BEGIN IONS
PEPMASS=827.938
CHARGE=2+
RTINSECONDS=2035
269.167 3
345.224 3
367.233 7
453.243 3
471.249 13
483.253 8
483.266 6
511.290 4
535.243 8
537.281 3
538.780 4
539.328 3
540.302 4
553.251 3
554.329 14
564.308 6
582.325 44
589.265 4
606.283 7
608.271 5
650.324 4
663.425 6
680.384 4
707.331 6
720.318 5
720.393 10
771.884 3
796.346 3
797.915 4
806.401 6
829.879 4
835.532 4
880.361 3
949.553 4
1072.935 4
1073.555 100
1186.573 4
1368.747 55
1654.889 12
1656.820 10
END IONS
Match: SQAPVVPGLVTAGTDSR
Certainty: firm, 99%
Molecular formula: C70H119N21O25; Monoisotopic mass: 1653.8686 Da; Share of listed intensity explained: 68%; Cleavages seen: 8 of 16; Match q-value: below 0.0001; Protein match: Carboxypeptidase S (CCNA_00773, A0A0H3C6J6); Protein positions: 422-438; Protein's organism: Caulobacter vibrioides; Measured neutral mass: 1653.861 Da; Specificity: one end was not made by the enzyme
Ions assigned:
535.243  y5
606.283  y6
707.331  y7
806.401  y8
1073.555  y11
537.281  y11(2+)
1368.747  y14
720.393  y15(2+)
483.253  b5
582.325  b6
564.308  b6-H2O
554.329  a6
367.233  internal APVV

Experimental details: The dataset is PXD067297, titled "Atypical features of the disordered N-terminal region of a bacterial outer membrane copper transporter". In terms of species, the sample is from Caulobacter vibrioides NA1000. Sample details: strain: NA1000; medium: PYE. The protein sample was treated with trypsin for digestion. Note that the instrument was timsTOF Pro.